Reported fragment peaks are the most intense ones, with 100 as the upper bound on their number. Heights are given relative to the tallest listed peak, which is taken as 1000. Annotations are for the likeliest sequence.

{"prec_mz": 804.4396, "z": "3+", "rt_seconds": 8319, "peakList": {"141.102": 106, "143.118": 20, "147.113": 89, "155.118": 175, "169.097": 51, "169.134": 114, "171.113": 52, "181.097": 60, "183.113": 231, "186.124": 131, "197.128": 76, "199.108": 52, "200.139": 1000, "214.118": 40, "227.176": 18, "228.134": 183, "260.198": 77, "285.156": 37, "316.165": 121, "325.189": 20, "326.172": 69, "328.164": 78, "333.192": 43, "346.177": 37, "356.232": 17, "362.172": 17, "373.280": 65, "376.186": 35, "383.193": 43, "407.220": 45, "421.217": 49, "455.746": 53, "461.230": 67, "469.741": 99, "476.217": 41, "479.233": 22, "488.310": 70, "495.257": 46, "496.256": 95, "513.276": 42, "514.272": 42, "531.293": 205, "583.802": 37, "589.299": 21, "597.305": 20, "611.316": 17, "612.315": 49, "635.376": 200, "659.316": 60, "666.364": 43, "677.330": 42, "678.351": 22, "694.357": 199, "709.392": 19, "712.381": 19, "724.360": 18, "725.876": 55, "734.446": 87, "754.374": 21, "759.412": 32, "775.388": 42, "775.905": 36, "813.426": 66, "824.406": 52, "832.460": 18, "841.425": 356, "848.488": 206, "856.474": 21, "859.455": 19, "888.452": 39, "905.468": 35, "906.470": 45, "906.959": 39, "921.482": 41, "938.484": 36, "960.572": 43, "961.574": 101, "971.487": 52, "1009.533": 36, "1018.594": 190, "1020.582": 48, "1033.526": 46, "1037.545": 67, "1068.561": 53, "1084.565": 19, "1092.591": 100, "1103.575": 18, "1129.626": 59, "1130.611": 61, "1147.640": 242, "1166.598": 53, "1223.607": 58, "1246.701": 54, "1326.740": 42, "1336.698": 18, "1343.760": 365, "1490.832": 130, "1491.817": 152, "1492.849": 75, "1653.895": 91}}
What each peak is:
200.139	a2
1343.760	y12
841.425	int(PTFK(+57.02)YF)
1147.640	y10
848.488	y7
531.293	int(PTFK(+57.02))
635.376	y5
694.357	int(PTFK(+57.02)Y)
1018.594	y9
228.134	b2
186.124	int(NV-CO)
1490.832	y13
169.134	int(PV-CO)
961.574	y8
1092.591	y18++
496.256	int(FK(+57.02)Y)
1653.895	y14
147.113	y1
734.446	y6
328.164	int(PTF-H2O)
260.198	y2
197.128	int(PV)
488.310	y4
326.172	int(PVE)
373.280	y3
1130.611	y10-NH3
181.097	int(PT-H2O)
1129.626	y10-H2O
725.876	b12++
1246.701	y11
1068.561	b8
199.108	int(PT)
171.113	int(GL)
383.193	int(PVEG)
333.192	int(FK(+57.02))
1326.740	y12-NH3
476.217	int(NVFD)
921.482	b7
214.118	int(NV)
346.177	int(PTF)
285.156	int(GLN)
376.186	int(FDL)
597.305	int(TFK(+57.02)Y)
325.189	b3
143.118	int(GL-CO)
227.176	int(LL)
362.172	int(VFD)
Interpretation: NLPTFK(+57.02)YFPVEGLNVFDLLK [60%]; alternatively something unlisted [40%]

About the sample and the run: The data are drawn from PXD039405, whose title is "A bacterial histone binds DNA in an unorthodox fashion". The sample: organism: Bdellovibrio bacteriovorus; material: cells; extract: whole cell extract; method: Q Exactive, HCD, 120 min gradient. Proteins were digested with trypsin. Spectra were acquired by HCD fragmentation.